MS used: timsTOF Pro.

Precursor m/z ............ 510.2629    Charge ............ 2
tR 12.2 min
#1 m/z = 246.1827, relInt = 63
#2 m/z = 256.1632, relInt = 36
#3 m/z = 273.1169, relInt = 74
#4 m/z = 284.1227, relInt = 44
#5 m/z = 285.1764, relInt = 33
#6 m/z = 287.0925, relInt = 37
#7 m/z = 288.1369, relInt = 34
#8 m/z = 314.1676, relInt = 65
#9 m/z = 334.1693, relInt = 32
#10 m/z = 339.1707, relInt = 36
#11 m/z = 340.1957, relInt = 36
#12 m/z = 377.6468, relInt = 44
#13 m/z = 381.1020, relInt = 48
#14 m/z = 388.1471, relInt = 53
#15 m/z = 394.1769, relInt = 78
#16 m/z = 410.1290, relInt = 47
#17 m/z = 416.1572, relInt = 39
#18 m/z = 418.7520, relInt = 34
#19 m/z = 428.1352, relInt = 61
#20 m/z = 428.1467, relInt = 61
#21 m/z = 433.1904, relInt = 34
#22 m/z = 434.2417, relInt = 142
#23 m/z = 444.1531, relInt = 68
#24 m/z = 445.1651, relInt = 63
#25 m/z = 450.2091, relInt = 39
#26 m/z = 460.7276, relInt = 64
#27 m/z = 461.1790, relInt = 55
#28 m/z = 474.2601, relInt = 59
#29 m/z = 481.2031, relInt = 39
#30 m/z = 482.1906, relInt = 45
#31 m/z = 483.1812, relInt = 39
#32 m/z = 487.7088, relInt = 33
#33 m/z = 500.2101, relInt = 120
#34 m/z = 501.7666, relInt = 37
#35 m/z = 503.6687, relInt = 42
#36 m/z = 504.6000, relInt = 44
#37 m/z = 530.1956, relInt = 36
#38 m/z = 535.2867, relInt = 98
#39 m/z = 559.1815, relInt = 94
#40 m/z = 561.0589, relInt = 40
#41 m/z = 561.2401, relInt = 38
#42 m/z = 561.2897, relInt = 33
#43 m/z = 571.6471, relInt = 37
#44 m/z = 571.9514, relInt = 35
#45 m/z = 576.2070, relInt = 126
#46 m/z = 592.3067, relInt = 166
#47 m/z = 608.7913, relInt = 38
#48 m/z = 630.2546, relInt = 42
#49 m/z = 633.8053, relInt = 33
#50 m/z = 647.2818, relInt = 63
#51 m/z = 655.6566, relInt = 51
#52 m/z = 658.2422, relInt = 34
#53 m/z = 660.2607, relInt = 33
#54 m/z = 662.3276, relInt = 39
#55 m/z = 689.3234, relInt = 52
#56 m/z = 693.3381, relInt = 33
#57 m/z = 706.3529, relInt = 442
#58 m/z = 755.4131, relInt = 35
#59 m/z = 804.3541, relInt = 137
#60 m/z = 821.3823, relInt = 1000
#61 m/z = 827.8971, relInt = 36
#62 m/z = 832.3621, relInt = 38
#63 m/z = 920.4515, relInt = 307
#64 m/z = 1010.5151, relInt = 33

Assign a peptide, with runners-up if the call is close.
VVDNGTGMVK, 0.99

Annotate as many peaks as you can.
{"246.18": "y2", "434.24": "y4", "535.29": "y5", "592.31": "y6", "706.35": "y7", "821.38": "y8", "920.45": "y9", "460.73": "y9(2+)", "314.17": "b3", "689.32": "y7-NH3", "804.35": "y8-NH3", "273.12": "internal-NGT", "288.14": "internal-GMV", "388.15": "internal-DNGT"}

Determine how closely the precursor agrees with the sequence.
Theoretical m/z 510.2631; mass error -0.5 ppm.

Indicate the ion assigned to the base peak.
m/z 821.3823, ion y8, the last 8 residues (DNGTGMVK), charge 1+.

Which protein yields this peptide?
Actin (A0A0D3CS69, Brassica oleracea), residues 11 to 20 (shared; other genes: 5).

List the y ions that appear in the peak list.
y2, y4, y5, y6, y7, y8 and y9.